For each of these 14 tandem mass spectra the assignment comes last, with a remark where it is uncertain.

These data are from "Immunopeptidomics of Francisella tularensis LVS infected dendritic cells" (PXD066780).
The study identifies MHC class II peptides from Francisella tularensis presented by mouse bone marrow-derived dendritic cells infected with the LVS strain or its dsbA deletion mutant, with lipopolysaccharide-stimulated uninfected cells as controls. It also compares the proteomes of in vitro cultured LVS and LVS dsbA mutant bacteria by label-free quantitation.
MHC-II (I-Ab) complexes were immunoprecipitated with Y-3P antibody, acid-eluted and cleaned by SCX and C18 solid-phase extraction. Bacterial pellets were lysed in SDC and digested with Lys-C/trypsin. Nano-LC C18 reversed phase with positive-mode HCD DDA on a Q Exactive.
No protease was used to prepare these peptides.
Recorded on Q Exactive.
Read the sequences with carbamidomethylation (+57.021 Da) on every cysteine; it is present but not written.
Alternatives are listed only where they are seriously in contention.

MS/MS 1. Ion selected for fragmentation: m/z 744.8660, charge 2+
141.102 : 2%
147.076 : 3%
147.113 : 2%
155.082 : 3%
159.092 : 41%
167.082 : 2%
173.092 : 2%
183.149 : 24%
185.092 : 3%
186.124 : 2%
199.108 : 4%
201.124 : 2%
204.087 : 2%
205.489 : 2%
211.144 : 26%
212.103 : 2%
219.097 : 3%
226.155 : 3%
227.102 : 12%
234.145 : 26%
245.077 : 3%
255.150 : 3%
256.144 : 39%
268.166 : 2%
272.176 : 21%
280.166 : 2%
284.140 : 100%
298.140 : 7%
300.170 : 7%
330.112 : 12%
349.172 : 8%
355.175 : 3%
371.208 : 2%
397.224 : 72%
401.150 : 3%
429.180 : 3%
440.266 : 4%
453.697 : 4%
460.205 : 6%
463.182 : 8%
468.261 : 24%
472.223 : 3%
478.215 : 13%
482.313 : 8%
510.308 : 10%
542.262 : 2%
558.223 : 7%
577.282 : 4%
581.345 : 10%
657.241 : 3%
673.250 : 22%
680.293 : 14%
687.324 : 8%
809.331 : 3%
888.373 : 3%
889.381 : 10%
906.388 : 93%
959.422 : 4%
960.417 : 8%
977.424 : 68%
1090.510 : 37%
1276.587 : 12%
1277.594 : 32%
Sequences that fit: no peptide assigned

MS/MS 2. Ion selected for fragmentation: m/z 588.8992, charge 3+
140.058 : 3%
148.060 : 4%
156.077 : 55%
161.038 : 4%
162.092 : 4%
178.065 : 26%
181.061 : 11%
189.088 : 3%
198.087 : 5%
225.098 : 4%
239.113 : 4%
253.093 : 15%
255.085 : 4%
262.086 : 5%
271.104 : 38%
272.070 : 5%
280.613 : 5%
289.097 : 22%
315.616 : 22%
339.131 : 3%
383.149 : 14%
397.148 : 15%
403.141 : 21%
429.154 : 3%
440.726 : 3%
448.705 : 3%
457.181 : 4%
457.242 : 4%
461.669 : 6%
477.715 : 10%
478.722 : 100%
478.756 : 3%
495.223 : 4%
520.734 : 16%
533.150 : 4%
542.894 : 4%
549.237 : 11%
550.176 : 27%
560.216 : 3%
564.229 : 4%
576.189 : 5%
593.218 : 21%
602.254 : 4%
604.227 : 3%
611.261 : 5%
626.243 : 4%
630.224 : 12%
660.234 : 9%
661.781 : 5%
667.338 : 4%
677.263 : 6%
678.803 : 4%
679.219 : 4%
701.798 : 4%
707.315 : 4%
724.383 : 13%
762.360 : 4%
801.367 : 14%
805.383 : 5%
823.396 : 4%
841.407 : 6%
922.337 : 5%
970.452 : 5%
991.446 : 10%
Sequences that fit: unassigned

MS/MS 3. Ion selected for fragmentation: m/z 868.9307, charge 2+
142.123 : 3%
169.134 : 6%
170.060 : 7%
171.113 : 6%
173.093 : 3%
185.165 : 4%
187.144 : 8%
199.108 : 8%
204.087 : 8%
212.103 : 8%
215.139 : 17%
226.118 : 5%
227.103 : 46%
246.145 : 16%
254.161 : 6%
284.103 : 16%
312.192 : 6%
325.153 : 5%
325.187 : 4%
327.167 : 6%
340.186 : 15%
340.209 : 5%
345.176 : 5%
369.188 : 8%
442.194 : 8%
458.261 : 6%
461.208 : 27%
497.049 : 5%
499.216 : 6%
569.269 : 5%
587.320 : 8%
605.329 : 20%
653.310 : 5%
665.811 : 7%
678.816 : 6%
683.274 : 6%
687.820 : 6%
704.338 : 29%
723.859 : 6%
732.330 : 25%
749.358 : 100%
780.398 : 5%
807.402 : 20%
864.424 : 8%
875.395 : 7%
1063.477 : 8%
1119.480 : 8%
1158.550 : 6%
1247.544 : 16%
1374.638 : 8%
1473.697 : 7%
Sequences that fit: unidentified

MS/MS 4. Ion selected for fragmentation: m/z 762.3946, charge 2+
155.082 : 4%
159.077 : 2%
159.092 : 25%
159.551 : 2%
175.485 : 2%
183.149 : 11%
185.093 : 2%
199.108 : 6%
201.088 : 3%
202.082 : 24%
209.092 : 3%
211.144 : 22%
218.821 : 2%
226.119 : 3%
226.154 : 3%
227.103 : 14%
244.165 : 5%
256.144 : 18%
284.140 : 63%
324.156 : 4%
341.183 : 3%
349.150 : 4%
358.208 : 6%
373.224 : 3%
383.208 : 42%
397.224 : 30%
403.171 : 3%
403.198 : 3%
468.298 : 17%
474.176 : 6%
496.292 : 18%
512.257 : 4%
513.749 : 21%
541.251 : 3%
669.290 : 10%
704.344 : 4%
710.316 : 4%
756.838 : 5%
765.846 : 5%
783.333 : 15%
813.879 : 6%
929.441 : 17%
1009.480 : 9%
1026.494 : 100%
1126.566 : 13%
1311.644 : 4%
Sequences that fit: unidentified

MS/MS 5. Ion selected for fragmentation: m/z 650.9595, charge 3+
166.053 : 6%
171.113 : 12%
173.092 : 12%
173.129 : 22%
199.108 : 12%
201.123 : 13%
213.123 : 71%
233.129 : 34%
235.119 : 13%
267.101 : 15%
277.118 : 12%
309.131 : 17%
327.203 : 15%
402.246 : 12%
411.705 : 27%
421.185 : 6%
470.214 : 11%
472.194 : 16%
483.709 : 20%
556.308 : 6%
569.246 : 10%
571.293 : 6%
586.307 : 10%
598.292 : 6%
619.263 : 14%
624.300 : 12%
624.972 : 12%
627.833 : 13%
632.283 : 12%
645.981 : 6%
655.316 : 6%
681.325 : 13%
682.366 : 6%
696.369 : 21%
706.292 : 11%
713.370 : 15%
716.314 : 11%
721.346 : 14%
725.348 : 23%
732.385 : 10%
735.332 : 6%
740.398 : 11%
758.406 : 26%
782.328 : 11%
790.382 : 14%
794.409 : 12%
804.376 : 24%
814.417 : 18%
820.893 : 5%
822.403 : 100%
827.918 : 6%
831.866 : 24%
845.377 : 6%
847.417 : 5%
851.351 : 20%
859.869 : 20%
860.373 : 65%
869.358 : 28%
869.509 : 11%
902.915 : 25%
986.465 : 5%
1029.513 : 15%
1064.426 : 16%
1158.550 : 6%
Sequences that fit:
1) GNHYFYSPYPTKTQTM[+15.9949]	0.99
Protein match: Dolichyl-diphosphooligosaccharide--protein glycosyltransferase subunit 1 (Rpn1, Q91YQ5); Residues: 159-174
Annotation: {"y_1": 166.053, "y_2": 267.101, "y_5": 624.300, "y_6": 725.348, "y_7": 822.403, "y_7^2": 411.705, "b_3": 309.131, "b_4": 472.194, "b_5": 619.263, "b_6": 782.328, "b_7": 869.358, "b_8^2": 483.709, "y_7-CH4SO": 758.406, "b_7-H2O": 851.351, "int. PTK": 327.203, "int. PTKTQ": 556.308}

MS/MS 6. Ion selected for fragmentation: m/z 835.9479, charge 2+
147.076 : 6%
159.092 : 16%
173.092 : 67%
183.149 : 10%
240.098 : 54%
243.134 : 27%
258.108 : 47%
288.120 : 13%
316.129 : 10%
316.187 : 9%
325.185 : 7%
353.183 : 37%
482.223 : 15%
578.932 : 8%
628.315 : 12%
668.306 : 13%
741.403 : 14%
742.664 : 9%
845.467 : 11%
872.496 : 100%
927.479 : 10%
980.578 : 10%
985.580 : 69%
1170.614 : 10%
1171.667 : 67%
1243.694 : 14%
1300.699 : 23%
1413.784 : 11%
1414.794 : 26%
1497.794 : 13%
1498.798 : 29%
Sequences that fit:
1) EQLEWLSQRANALL	0.90
Annotation: {"y_8": 872.496, "y_9": 985.580, "y_10": 1171.667, "y_11": 1300.699, "y_12": 1413.784, "b_2": 258.108, "b_2-H2O": 240.098, "b_3-H2O": 353.183, "b_4-H2O": 482.223, "b_5-H2O": 668.306, "int. LE": 243.134, "int. EW": 316.129, "immonium W": 159.092}

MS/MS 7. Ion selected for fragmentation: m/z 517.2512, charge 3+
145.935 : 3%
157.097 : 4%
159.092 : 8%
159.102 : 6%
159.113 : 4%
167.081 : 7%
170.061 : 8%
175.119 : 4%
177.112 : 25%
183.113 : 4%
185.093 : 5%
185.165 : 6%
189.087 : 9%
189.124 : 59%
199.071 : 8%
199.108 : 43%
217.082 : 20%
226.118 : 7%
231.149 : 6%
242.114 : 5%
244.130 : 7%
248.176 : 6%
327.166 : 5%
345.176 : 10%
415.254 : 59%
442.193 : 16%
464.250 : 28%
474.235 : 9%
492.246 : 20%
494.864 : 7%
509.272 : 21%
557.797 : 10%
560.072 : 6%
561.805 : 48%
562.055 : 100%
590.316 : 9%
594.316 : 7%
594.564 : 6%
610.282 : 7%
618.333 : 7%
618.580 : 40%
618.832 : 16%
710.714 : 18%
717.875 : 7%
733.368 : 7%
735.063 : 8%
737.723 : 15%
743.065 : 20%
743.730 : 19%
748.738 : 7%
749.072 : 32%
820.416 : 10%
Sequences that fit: none found

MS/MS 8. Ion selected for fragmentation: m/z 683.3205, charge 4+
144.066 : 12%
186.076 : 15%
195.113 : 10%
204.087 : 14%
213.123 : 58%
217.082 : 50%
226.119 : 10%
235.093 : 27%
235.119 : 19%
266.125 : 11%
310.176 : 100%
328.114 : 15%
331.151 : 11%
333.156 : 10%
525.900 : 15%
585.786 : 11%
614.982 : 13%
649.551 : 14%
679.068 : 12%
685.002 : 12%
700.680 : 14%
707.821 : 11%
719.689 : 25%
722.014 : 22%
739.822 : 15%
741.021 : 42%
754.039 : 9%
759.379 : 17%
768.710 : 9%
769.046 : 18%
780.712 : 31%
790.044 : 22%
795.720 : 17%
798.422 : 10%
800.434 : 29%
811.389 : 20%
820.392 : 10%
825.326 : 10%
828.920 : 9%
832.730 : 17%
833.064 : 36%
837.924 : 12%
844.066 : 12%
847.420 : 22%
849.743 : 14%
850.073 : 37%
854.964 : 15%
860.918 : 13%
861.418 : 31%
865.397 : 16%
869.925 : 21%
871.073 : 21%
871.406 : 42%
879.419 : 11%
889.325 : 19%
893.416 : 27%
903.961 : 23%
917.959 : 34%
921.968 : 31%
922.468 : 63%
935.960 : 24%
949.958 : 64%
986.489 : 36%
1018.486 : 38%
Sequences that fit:
1) [-17.0265]-QEM[+15.9949]EKEDRRYNPPIIHQGFQDT	0.99
Protein match: C-C motif chemokine 6 (Ccl6, P27784); Residues: 25-46
Annotation: {"y_2": 235.093, "b_7": 889.325, "b_11^2": 739.822, "b_12^3": 525.900, "b_14^2": 893.416, "b_15^2": 949.958, "b_16^2": 1018.486, "b_17^3": 722.014, "b_18^3": 741.021, "b_19^3": 790.044, "b_20^3": 832.730, "b_21^3": 871.073, "y_2-H2O": 217.082, "b_7-CH4SO": 825.326, "precursor-NH3^4": 679.068, "int. QGF": 333.156, "b_20^3 M+1": 833.064, "b_21^3 M+1": 871.406}

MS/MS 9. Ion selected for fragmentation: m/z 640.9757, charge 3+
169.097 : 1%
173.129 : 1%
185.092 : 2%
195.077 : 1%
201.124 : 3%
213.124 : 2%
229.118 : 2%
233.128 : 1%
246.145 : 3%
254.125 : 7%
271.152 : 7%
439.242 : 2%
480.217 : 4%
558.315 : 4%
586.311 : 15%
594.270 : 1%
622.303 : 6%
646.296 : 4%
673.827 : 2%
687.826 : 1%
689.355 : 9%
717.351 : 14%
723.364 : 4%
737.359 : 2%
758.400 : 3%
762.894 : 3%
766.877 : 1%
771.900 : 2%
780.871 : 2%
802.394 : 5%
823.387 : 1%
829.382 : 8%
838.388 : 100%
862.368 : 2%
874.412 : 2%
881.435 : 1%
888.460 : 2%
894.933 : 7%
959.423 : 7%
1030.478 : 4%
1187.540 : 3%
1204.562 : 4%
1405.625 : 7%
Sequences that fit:
1) NRPAFMPSEGRMVSDIN	0.99
Annotation: {"y_2": 246.145, "y_11": 1204.562, "b_2": 271.152, "b_4": 439.242, "b_5": 586.311, "b_6": 717.351, "b_9": 1030.478, "b_11^2": 622.303, "b_12^2": 687.826, "b_13^2": 737.359, "b_14^2": 780.871, "b_15^2": 838.388, "b_16^2": 894.933, "y_2-NH3": 229.118, "y_8-NH3": 874.412, "y_11-NH3": 1187.540, "y_11-NH3^2": 594.270, "b_2-NH3": 254.125, "b_15-H2O^2": 829.382, "a_5": 558.315, "a_6": 689.355, "int. PA": 169.097, "int. PS": 185.092}

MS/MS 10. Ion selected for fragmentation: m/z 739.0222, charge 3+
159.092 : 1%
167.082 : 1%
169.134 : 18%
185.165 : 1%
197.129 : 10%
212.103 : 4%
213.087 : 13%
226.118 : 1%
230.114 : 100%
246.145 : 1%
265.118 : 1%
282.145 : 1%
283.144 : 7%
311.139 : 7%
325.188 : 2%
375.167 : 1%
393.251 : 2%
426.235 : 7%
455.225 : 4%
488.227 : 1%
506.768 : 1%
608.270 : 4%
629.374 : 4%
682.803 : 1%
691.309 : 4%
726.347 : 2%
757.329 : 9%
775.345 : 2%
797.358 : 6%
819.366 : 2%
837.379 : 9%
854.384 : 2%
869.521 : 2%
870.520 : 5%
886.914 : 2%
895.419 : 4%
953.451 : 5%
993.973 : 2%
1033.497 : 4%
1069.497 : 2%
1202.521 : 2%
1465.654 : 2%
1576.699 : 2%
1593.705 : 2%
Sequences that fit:
1) GPDGKGMNPPSYYTQPVPVPN	0.90
Protein match: Lipopolysaccharide-induced tumor necrosis factor-alpha factor homolog (Litaf, Q9JLJ0); Residues: 50-70
Annotation: {"y_2": 230.114, "y_4": 426.235, "b_5": 455.225, "b_8": 757.329, "b_9": 854.384, "b_13^2": 682.803, "b_14": 1465.654, "b_15": 1593.705, "b_15^2": 797.358, "b_17^2": 895.419, "y_2-H2O": 212.103, "y_2-NH3": 213.087, "b_15-NH3": 1576.699, "b_16-NH3^2": 837.379, "b_17-NH3^2": 886.914, "b_20-NH3^2": 1033.497, "int. PV-CO": 169.134, "int. PV": 197.129, "int. QP": 226.118, "int. YT": 265.118, "int. PPS": 282.145, "int. QPV": 325.188, "int. PVPV": 393.251, "int. PPSYY": 608.270}

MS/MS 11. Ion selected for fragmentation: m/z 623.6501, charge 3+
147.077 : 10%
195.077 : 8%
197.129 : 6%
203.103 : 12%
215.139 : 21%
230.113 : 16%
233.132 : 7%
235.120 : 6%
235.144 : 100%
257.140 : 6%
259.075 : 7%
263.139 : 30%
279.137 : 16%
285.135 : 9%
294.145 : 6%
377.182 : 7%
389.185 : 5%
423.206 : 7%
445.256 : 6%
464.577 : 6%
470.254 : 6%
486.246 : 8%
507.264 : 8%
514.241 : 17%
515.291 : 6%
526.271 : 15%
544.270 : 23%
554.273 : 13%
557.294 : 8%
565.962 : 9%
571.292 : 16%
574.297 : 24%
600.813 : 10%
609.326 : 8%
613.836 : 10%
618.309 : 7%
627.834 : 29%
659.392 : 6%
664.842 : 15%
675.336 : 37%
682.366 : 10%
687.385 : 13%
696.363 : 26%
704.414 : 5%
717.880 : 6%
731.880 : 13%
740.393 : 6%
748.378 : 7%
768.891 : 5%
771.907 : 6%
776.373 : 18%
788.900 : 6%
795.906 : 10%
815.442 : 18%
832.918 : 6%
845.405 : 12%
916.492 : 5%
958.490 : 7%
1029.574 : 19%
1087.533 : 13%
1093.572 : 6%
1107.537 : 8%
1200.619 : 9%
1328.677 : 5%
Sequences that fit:
1) YVTQFHPPHIEIQM[+15.9949]L	0.90
Protein match: Beta-2-microglobulin (B2m, P01887); Residues: 46-60
Annotation: {"y_2": 279.137, "y_9": 1093.572, "b_2": 263.139, "b_6": 776.373, "b_9": 1107.537, "b_9^2": 554.273, "b_11^2": 675.336, "b_12^2": 731.880, "b_13^2": 795.906, "y_2-CH4SO": 215.139, "y_3-H2O": 389.185, "y_9-CH4SO": 1029.574, "a_2": 235.144, "a_6": 748.378, "int. TQF": 377.182, "int. PPHI": 445.256, "int. TQFH": 514.241, "int. PPHIE": 574.297, "int. PPHIEI": 687.385}

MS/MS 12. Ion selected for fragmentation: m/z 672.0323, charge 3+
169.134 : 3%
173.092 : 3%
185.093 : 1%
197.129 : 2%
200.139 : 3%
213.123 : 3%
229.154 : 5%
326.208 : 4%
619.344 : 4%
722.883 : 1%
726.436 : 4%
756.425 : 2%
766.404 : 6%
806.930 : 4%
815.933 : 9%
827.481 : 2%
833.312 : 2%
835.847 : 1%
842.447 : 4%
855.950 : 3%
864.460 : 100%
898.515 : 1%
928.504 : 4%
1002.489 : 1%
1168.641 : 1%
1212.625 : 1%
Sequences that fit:
1) SAKPVSQMRMATPLLMRP	0.90
Protein match: H-2 class II histocompatibility antigen gamma chain (Cd74, P04441); Residues: 83-100
Annotation: {"y_6": 726.436, "y_7": 827.481, "y_8": 898.515, "y_12^2": 722.883, "y_13^2": 766.404, "y_14^2": 815.933, "y_15^2": 864.460, "y_16^2": 928.504, "y_16^3": 619.344, "y_10-NH3": 1168.641, "y_14-H2O^2": 806.930, "y_15-NH3^2": 855.950, "int. PV-CO": 169.134, "int. AT": 173.092, "int. PV": 197.129, "int. AK": 200.139}

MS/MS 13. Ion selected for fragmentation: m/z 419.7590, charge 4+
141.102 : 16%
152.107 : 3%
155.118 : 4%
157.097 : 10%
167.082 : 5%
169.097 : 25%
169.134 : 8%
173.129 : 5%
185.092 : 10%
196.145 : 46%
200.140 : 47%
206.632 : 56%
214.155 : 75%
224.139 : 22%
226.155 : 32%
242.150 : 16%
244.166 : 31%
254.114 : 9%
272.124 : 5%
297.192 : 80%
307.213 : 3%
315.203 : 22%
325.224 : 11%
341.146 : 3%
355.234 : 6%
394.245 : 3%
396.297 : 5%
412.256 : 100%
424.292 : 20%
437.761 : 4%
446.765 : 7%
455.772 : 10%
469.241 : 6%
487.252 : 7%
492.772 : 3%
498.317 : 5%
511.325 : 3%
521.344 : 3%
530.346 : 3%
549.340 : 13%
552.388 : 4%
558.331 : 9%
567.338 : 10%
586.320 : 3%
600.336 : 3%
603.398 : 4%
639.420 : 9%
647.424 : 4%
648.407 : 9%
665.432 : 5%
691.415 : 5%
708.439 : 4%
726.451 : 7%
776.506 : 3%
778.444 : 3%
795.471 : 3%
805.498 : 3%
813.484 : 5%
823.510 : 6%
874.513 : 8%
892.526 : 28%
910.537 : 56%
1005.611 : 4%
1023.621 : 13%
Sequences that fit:
1) QIPKVVKSPSSLPAKP	0.90
Protein match: SLAM family member 7 (Slamf7, Q8BHK6); Residues: 306-321
Annotation: {"y_2": 244.166, "y_3": 315.203, "y_4": 412.256, "y_4^2": 206.632, "b_2": 242.150, "b_6": 665.432, "y_2-H2O": 226.155, "y_3-H2O": 297.192, "y_4-H2O": 394.245, "y_8-H2O": 778.444, "b_2-H2O": 224.139, "b_5-NH3": 549.340, "b_6-H2O": 647.424, "b_6-NH3": 648.407, "b_7-NH3": 776.506, "b_11-H2O^2": 567.338, "a_2": 214.155, "int. SPS-H2O": 254.114, "int. SPS": 272.124, "int. PKV": 325.224, "int. PKVV": 424.292, "int. PKVVK": 552.388, "int. PKVVKS": 639.420}

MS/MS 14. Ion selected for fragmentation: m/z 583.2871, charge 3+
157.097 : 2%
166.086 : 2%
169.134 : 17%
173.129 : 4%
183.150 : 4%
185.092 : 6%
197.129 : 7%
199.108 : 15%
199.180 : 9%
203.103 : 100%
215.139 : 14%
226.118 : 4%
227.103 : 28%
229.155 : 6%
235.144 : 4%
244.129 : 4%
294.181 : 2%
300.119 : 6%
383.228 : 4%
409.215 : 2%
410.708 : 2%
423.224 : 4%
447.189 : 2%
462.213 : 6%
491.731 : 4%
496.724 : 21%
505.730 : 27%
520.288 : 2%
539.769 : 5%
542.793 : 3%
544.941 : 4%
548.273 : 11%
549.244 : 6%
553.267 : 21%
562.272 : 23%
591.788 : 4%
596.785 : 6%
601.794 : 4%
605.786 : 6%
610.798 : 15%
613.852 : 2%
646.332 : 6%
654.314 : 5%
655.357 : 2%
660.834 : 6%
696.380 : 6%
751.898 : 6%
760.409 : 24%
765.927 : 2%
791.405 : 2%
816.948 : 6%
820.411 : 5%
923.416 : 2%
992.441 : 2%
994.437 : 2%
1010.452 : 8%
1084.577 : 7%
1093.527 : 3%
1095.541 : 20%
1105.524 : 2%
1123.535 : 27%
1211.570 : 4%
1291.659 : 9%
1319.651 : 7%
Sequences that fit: unknown